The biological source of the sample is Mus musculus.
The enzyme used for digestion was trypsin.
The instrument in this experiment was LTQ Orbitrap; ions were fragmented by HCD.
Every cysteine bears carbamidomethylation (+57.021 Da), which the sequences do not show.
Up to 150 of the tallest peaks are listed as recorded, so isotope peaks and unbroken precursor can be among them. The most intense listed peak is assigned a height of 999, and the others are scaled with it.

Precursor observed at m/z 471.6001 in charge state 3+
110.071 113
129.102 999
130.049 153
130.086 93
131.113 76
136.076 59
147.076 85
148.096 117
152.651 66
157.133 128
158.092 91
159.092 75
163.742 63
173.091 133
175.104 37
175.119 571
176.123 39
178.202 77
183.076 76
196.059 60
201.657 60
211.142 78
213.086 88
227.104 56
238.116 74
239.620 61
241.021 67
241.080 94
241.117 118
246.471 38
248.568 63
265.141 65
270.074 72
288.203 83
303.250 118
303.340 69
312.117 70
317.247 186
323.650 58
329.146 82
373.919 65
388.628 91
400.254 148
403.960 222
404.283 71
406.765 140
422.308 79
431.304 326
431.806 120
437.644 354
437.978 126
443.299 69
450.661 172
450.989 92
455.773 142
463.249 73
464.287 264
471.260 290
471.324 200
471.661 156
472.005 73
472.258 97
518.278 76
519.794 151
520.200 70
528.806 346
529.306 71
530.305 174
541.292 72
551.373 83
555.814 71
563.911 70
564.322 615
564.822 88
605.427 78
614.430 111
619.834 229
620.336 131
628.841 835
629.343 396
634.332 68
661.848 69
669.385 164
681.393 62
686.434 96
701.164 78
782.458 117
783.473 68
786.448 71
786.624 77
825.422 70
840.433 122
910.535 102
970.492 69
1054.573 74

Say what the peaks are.
a1 (129.102), y1-NH3 (158.092), y1 (175.119), y1+i (176.123), y2 (288.203), y6^2 (400.254), y7-NH3^2 (455.773), y7^2 (464.287), y8-H2O^2 (519.794), y8^2 (528.806), y8^2+i (529.306), y4 (530.305), y9-NH3^2 (555.814), y9^2 (564.322), y9^2+i (564.822), b10^2 (619.834), b10^2+i (620.336), y10^2 (628.841), y10^2+i (629.343), y5-NH3 (669.385), y5 (686.434), y7-NH3 (910.535)

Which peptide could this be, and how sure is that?
(me2)-QEAEQLK(me2)NQIR
ID confidence: probable, 90%